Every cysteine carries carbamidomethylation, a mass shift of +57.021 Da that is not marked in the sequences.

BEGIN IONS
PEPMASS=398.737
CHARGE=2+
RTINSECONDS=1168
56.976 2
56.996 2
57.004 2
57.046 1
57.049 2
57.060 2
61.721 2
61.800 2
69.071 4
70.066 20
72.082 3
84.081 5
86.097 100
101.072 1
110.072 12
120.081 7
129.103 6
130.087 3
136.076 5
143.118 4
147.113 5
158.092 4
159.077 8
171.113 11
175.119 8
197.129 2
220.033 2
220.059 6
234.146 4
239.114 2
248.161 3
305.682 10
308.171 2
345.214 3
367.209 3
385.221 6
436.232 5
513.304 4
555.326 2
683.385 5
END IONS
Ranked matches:
1. IGAGIHTK | very strong, 99%
PTMs: none
Chemical formula: C35H61N11O10
Calculated mass: 795.4603 Da
Intensity explained: 61%
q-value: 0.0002
Precursor neutral mass: 795.459 Da
Order not shown by the fragments: G4-I5
Fragment ions: imm K-NH3 84.08 | imm L/I 86.10 | imm H 110.07 | y1-H2O 129.10 | y1-NH3 130.09 | a2 143.12 | y1 147.11 | b2 171.11 | HT internal 239.11 | y2 248.16 | GIH internal 308.17 | y3-H2O 367.21 | y3 385.22 | y5 555.33 | y7 683.39

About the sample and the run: Sampled organism(s): Drosophila melanogaster. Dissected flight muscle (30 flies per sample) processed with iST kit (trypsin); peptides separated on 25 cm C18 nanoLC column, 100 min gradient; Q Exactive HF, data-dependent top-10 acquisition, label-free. Sample conditions: material: flight muscle. Proteins were subjected to digestion with trypsin. Precursors were fragmented using HCD; instrument: Q Exactive HF.